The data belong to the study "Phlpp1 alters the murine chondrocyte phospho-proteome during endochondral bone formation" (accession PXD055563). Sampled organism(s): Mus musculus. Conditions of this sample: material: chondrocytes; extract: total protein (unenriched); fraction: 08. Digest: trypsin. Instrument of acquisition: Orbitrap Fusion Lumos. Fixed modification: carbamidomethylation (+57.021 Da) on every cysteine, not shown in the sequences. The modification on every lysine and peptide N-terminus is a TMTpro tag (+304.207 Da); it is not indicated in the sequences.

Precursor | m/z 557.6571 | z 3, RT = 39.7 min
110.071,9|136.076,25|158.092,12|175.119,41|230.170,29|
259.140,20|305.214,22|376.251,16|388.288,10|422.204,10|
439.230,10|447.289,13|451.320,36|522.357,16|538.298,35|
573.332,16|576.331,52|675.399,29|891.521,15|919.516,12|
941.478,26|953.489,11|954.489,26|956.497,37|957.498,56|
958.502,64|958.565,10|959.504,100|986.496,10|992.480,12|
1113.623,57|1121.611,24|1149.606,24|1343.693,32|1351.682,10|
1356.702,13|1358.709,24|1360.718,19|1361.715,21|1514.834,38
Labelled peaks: 451.32 is y(1) +K, 522.36 is y(2) +A, 919.52 is b(5), 1149.61 is b(7) +TE, 573.33 is b(2)-NH3, 891.52 is a(5), 1121.61 is a(7), 305.21 is whole tag
Sequences that fit:
1. REISETEAK, 90%
Formula: C59[13C]14H125N15[15N]4O24
Monoisotopic mass: 1669.9496 Da
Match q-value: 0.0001
Taxon: Mus musculus
Measured neutral mass: 1669.949 Da